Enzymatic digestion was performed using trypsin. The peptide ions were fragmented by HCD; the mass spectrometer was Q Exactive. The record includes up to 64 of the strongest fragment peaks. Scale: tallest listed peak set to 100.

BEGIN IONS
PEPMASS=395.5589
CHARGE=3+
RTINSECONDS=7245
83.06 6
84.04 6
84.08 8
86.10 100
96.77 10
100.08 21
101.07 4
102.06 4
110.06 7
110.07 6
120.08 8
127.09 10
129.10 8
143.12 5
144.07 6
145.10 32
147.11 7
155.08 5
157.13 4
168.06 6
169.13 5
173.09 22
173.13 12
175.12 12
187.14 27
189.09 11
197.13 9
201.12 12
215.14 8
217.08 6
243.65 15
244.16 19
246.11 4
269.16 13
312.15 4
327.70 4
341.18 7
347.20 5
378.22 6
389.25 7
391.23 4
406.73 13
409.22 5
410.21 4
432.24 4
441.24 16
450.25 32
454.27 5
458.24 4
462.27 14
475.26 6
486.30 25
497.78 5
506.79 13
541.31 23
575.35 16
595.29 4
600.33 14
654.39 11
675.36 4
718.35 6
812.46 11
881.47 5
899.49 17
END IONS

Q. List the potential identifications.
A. ATLSGTISK(cam)HL
Assignment confidence: highly likely

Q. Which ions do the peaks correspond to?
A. 269.16 (y2); 454.27 (y3); 541.31 (y4); 654.39 (y5); 327.70 (y5(2+)); 378.22 (y6(2+)); 812.46 (y7); 406.73 (y7(2+)); 899.49 (y8); 450.25 (y8(2+)); 506.79 (y9(2+)); 173.09 (b2); 881.47 (y8-H2O); 441.24 (y8-H2O(2+)); 497.78 (y9-H2O(2+)); 155.08 (b2-H2O); 145.10 (a2); 173.13 (internal LS-CO); 187.14 (internal TL-CO); 197.13 (internal TL-H2O); 201.12 (internal LS); 215.14 (internal TL); 246.11 (internal SGT); 410.21 (internal SK(cam)H); 86.10 (Imm-L/I); 110.07 (Imm-H)

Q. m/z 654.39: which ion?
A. m/z 654.39 is identified as y5, representing the last 5 residues (ISKHL), charge 1+.

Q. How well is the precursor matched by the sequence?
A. The calculated value is m/z 395.5593, and the resulting error is -1.0 ppm.

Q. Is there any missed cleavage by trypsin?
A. None.